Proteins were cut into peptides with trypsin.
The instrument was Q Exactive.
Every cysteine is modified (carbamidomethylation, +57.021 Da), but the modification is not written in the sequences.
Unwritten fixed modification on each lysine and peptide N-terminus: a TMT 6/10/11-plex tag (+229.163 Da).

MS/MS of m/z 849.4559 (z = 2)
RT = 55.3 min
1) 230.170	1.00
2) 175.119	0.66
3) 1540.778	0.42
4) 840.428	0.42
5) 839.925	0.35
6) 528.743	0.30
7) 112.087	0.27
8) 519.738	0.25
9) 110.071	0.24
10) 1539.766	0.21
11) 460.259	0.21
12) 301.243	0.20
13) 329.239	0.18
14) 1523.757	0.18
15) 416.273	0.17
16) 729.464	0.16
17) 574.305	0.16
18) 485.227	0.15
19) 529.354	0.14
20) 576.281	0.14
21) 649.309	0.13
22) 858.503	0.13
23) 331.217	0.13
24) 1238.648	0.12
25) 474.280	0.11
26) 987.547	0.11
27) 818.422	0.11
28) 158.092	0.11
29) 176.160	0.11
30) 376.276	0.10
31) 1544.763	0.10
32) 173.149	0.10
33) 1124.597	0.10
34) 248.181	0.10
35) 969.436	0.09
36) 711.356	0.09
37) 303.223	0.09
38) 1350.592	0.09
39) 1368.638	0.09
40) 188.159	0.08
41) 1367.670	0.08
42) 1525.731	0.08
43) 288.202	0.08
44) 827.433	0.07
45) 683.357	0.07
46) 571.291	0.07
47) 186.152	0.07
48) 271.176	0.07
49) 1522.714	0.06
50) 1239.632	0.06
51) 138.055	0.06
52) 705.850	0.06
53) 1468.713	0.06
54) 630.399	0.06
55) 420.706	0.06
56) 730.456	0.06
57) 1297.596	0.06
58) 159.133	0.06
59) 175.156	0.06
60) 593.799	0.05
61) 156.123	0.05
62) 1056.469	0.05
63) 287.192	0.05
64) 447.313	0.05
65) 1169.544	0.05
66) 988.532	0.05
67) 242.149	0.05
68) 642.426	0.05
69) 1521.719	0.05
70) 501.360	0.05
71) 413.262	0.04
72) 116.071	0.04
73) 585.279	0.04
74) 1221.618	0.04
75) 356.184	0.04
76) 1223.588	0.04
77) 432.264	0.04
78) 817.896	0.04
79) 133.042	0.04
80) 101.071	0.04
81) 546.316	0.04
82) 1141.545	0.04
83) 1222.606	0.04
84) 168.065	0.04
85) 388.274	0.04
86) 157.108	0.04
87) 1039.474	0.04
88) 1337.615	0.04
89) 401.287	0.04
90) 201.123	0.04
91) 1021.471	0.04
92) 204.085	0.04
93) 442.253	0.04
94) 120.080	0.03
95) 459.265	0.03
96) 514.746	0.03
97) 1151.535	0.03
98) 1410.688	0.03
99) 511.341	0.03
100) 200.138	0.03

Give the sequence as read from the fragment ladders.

Precursor neutral mass is 1696.897 Da (m/z 849.4559, charge state 2+).

y series, C-terminal end first, starting from the mass of water plus a proton (19.018):
y1 175.119: +156.101 = R
y2 288.202: +113.083 = L/I
y3 401.287: +113.085 = L/I
y4 529.354: +128.067 = Q
y5 642.426: +113.072 = L/I
y6 729.464: +87.038 = S
y7 858.503: +129.039 = E
y8 987.547: +129.044 = E
y9 1124.597: +137.050 = H
y10 1238.648: +114.051 = N
What remains between the final y ion and the whole peptide (MH+)? 459.26 = possibly E + T, or M + V, after taking off the terminal +229.16

b ladder from the N-terminus, baseline proton = 1.007:
b1 331.217: +330.210 = T with the terminal +229.16
b2 460.259: +129.042 = E
b3 574.305: +114.046 = N
b4 711.356: +137.051 = H
b6 969.436: +258.080 = a gap consistent with E + E
b7 1056.469: +87.033 = S
b8 1169.544: +113.075 = L/I
b10 1410.688: +241.144 = possibly L/I + Q
From the end of the b ladder to the whole peptide (MH+, less water): 269.21 = a gap of unknown composition

TENHEESIQILR is the matched peptide, and its calculated mass is 1696.895 Da. The ladders do not distinguish L from I.

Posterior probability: 0.99
Annotation: y1 at 175.12, y2 at 288.20, y3 at 401.29, y4 at 529.35, y5 at 642.43, y6 at 729.46, y7 at 858.50, y8 at 987.55, y9 at 1124.60, y10 at 1238.65, y11 at 1367.67, b1 at 331.22, b2 at 460.26, b3 at 574.31, b4 at 711.36, b6 at 969.44, b6++ at 485.23, b7 at 1056.47, b7++ at 528.74, b8 at 1169.54, b8++ at 585.28, b9++ at 649.31, b10 at 1410.69, b10++ at 705.85, y1-H2O at 157.11, y1-NH3 at 158.09, y2-NH3 at 271.18, y10-NH3 at 1221.62, b2-H2O at 442.25, b7-NH3 at 1039.47, b7-H2O++ at 519.74, b8-H2O at 1151.54, b8-H2O++ at 576.28, a1 at 303.22, a2 at 432.26, a3 at 546.32, Q immonium at 101.07, H immonium at 110.07, R-NH3 immonium at 112.09, whole tag at 230.17